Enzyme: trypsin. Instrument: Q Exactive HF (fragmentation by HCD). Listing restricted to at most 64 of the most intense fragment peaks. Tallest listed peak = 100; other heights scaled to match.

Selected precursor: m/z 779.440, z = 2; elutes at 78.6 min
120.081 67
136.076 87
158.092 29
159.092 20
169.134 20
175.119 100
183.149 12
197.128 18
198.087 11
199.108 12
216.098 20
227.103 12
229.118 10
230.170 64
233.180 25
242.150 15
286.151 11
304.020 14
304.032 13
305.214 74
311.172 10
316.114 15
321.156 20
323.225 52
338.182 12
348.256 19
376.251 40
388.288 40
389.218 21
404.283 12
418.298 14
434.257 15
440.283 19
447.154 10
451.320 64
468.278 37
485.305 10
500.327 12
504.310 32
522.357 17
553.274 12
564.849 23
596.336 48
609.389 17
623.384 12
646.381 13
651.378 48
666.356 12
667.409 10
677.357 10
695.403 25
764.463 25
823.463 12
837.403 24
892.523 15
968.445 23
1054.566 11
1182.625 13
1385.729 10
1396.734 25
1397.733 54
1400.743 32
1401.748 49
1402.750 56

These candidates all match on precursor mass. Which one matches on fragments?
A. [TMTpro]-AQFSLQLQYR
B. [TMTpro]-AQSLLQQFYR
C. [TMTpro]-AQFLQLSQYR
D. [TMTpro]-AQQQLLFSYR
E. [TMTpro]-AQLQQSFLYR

The answer is [TMTpro]-AQFLQLSQYR, option C.

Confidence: near certain, 99%
Matched peaks: 175.119: y1; 338.182: y2; 553.274: y4; 666.356: y5; 1054.566: y8; 1182.625: y9; 376.251: b1; 504.310: b2; 651.378: b3; 764.463: b4; 892.523: b5; 158.092: y1-NH3; 321.156: y2-NH3; 348.256: a1; 623.384: a3; 389.218: QFL internal; 120.081: imm(F); 136.076: imm(Y); 305.214: whole tag